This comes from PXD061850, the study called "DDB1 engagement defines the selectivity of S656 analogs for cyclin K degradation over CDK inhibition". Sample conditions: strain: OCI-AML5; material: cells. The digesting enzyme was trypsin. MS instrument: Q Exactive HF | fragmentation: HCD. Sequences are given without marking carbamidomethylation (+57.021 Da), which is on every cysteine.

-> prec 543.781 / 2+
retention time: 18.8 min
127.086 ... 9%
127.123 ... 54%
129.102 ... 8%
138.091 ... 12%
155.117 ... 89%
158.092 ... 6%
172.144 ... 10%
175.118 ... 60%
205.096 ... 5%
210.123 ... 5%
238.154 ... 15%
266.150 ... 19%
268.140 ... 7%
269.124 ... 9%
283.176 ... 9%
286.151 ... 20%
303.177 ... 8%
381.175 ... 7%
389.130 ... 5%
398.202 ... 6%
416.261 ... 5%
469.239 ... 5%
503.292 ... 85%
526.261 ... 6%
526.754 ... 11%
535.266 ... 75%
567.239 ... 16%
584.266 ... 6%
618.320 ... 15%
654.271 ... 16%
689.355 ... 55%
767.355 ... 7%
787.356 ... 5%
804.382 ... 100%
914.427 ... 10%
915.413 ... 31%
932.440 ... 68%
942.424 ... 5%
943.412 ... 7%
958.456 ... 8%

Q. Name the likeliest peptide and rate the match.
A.
- (+26.02)-KQDADSLQR: probable

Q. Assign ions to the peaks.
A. 127.123 = a1, 155.117 = b1, 158.092 = y1-NH3, 175.118 = y1, 266.150 = b2-NH3, 283.176 = b2, 286.151 = y2-NH3, 303.177 = y2, 381.175 = b3-NH3, 389.130 = int DADS, 398.202 = b3, 416.261 = y3, 469.239 = b4, 503.292 = y4, 535.266 = precursor-NH3++, 567.239 = b5-NH3, 584.266 = b5, 618.320 = y5, 654.271 = b6-NH3, 689.355 = y6, 767.355 = b7-NH3, 787.356 = y7-NH3, 804.382 = y7, 914.427 = y8-H2O, 915.413 = y8-NH3, 932.440 = y8

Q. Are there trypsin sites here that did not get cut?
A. Yes; the enzyme missed 1, after K1.

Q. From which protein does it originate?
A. Farnesyl pyrophosphate synthase (FDPS, P14324), residues 142 to 150.